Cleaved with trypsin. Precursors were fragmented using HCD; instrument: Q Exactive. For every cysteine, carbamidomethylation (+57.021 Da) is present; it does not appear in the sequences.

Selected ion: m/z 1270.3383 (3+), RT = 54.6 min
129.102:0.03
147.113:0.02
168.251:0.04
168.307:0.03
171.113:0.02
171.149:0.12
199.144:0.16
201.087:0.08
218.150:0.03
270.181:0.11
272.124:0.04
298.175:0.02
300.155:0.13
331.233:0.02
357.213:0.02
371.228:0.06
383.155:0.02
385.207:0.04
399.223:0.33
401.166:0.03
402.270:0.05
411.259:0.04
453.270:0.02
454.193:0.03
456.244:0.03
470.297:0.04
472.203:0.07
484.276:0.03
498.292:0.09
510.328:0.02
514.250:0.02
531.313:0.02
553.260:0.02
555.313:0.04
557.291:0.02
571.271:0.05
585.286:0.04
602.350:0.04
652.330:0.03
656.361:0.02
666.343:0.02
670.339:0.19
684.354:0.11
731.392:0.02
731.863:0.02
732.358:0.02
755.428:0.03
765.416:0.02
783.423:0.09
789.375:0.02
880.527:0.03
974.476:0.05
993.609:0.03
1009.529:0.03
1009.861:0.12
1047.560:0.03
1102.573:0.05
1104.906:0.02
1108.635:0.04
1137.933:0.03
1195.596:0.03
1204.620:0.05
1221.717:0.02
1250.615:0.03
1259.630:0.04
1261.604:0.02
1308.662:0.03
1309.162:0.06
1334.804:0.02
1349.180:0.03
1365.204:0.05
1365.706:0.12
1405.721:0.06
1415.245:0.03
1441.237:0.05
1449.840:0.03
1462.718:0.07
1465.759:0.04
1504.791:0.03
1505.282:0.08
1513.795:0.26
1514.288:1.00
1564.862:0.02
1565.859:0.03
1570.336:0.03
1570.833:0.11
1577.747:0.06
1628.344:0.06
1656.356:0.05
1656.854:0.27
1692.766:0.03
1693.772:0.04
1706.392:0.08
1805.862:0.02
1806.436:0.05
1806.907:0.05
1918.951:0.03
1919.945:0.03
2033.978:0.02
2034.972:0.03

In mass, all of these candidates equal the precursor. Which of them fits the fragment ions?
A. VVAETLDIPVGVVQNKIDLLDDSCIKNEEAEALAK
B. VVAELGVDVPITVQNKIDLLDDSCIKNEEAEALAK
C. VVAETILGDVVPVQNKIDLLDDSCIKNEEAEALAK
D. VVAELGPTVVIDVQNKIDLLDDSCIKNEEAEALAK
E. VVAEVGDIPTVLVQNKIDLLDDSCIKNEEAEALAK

Answer: E, VVAEVGDIPTVLVQNKIDLLDDSCIKNEEAEALAK.

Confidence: 99%
Peaks accounted for:
- 129.102: y1-H2O
- 147.113: y1
- 171.149: a2
- 199.144: b2
- 218.150: y2
- 270.181: b3
- 272.124: int. VGD
- 298.175: int. PTV
- 300.155: int. VAE
- 331.233: y3
- 357.213: int. KID
- 371.228: a4
- 385.207: int. VGDI
- 399.223: b4
- 401.166: int. EVGD
- 402.270: y4
- 411.259: int. IPTV
- 470.297: a5
- 498.292: b5
- 510.328: int. PTVLV
- 531.313: y5
- 555.313: b6
- 602.350: y6
- 652.330: b7-H2O
- 670.339: b7
- 731.392: y7
- 731.863: y13++
- 755.428: a8
- 765.416: b8-H2O
- 783.423: b8
- 789.375: y14++
- 974.476: y9
- 1102.573: y10
- 1250.615: y22-NH3++
- 1308.662: y23++
- 1309.162: y23++ isotope
- 1365.204: y24++
- 1365.706: y24++ isotope
- 1405.721: y25-H2O++
- 1462.718: y13
- 1504.791: y27-H2O++
- 1505.282: y27-NH3++
- 1513.795: y27++
- 1570.336: y28++
- 1570.833: y28++ isotope
- 1577.747: y14
- 1656.356: y30++
- 1692.766: y15
- 1693.772: y15 isotope
- 1805.862: y16
- 1918.951: y17
- 1919.945: y17 isotope
- 2033.978: y18
- 2034.972: y18 isotope